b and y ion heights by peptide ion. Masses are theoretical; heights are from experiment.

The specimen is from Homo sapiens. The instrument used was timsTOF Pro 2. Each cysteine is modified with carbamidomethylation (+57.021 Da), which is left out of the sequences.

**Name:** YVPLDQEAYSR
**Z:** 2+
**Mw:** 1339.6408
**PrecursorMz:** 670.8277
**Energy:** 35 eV
#,m/z,интенсивность,отнесение
1,262.151,406,y_2+
2,263.139,732,b_2+
3,425.214,766,y_3+
4,496.251,628,y_4+
5,625.294,400,y_5+
6,753.353,772,y_6+
7,868.380,999,y_7+
8,981.464,292,y_8+
9,1078.516,648,y_9+
10,1079.504,173,b_9+
$$$$

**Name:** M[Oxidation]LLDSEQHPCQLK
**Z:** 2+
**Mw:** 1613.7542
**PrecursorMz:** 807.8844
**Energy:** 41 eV
#,m/z,интенсивность,отнесение
1,374.211,466,b_3+
2,388.255,428,y_3+
3,548.286,523,y_4+
4,576.270,322,b_5+
5,645.339,999,y_5+
6,705.312,643,b_6+
7,782.398,596,y_6+
8,910.456,245,y_7+
9,970.430,298,b_8+
10,1039.499,634,y_8+
11,1241.558,235,y_10+
12,1355.572,370,b_11+
$$$$

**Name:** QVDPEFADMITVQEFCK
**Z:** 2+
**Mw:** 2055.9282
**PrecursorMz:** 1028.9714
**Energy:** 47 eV
#,m/z,интенсивность,отнесение
1,454.212,218,y_3+
2,569.257,613,b_5+
3,583.254,969,y_4+
4,711.313,999,y_5+
5,716.325,821,b_6+
6,810.381,732,y_6+
7,911.429,425,y_7+
8,1024.513,376,y_8+
9,1155.554,119,y_9+
10,1341.618,594,y_11+
$$$$

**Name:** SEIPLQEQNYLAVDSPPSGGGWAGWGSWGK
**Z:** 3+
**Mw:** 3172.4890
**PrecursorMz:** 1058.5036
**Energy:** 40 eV
#,m/z,интенсивность,отнесение
1,204.134,202,y_2+
2,330.166,245,b_3+
3,390.214,283,y_3+
4,477.246,95,y_4+
5,534.267,128,y_5+
6,603.278,311,y_12++
7,668.361,189,b_6+
8,720.346,175,y_6+
9,743.847,999,y_15++
10,777.368,202,y_7+
11,787.363,151,y_16++
12,797.404,110,b_7+
13,844.876,239,y_17++
14,848.405,247,y_8+
15,894.410,347,y_18++
16,925.463,263,b_8+
17,929.929,32,y_19++
18,986.471,171,y_20++
19,1034.484,137,y_9+
20,1039.505,124,b_9+
21,1068.003,194,y_21++
22,1148.527,94,y_11+
23,1189.053,135,y_23++
24,1202.569,130,b_10+
25,1205.549,164,y_12+
26,1315.653,155,b_11+
27,1374.146,115,y_26++
28,1386.690,113,b_12+
29,1389.633,103,y_14+
30,1486.686,139,y_15+
31,1573.718,149,y_16+
$$$$

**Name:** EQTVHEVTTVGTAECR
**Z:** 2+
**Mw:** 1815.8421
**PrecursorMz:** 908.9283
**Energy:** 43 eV
#,m/z,интенсивность,отнесение
1,535.229,949,y_4+
2,595.283,595,b_5+
3,693.298,627,y_6+
4,724.326,999,b_6+
5,792.367,809,y_7+
6,823.394,603,b_7+
7,994.462,305,y_9+
8,1093.531,462,y_10+
9,1359.632,446,y_12+
10,1458.701,446,y_13+
$$$$

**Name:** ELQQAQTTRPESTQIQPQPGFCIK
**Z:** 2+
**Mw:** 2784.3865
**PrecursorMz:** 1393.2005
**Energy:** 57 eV
#,m/z,интенсивность,отнесение
1,567.296,660,y_4+
2,624.317,725,y_5+
3,698.347,838,b_6+
4,721.370,774,y_6+
5,946.482,999,y_8+
6,1056.543,467,b_9+
7,1282.639,524,b_11+
$$$$

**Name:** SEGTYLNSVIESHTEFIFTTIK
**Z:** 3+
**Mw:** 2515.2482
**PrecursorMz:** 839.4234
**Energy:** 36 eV
#,m/z,интенсивность,отнесение
1,274.103,500,b_3+
2,361.245,294,y_3+
3,375.151,248,b_4+
4,538.214,34,b_5+
5,609.361,336,y_5+
6,618.835,728,y_10++
7,722.445,473,y_6+
8,765.341,233,b_7+
9,876.464,255,y_15++
10,933.486,339,y_16++
11,951.442,255,b_9+
12,990.028,999,y_17++
13,998.556,374,y_8+
14,1071.560,538,y_18++
15,1099.603,420,y_9+
16,1122.083,461,y_19++
17,1150.594,336,y_20++
18,1193.568,122,b_11+
19,1236.662,84,y_10+
$$$$

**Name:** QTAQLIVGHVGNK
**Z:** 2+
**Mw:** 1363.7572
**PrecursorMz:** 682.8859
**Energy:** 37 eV
#,m/z,интенсивность,отнесение
1,417.246,823,y_4+
2,611.326,999,y_6+
3,710.394,459,y_7+
4,823.478,591,y_8+
5,936.562,659,y_9+
6,1047.595,685,b_10+
7,1135.658,364,y_11+
$$$$

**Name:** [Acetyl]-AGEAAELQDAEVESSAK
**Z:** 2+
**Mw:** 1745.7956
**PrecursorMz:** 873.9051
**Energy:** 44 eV
#,m/z,интенсивность,отнесение
1,305.182,679,y_3+
2,392.214,999,y_4+
3,521.257,754,y_5+
4,620.325,974,y_6+
5,749.368,861,y_7+
6,820.405,314,y_8+
7,935.432,547,y_9+
8,1063.490,327,y_10+
9,1176.574,540,y_11+
10,1305.617,698,y_12+
$$$$

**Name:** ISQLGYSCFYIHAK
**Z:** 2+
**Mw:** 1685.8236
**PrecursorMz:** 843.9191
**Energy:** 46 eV
#,m/z,интенсивность,отнесение
1,355.209,975,y_3+
2,442.266,693,b_4+
3,468.293,999,y_4+
4,631.356,564,y_5+
5,778.425,870,y_6+
6,909.413,564,b_8+
7,938.455,644,y_7+
8,1025.487,781,y_8+
9,1188.551,620,y_9+
10,1245.572,572,y_10+
11,1358.656,153,y_11+
$$$$

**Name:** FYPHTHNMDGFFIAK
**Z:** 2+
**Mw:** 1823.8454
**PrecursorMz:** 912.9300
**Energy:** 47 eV
#,m/z,интенсивность,отнесение
1,218.150,999,y_2+
2,545.251,827,b_4+
3,682.392,274,y_6+
4,783.357,127,b_6+
5,797.419,573,y_7+
6,897.400,127,b_7+
7,1028.441,649,b_8+
8,1042.503,305,y_9+
9,1143.468,395,b_9+
10,1280.609,242,y_11+
11,1514.721,617,y_13+
$$$$

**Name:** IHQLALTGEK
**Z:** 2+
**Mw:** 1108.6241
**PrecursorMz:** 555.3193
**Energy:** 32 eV
#,m/z,интенсивность,отнесение
1,379.209,274,b_3+
2,434.225,513,y_4+
3,547.309,148,y_5+
4,618.346,660,y_6+
5,731.430,508,y_7+
6,859.488,999,y_8+
7,963.526,213,b_9+
$$$$

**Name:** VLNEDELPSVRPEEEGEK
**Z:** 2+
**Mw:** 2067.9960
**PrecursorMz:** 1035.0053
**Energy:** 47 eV
#,m/z,интенсивность,отнесение
1,571.272,945,b_5+
2,813.399,999,b_7+
3,817.357,657,y_7+
4,973.458,837,y_8+
5,1252.653,468,b_11+
6,1256.612,630,y_11+
$$$$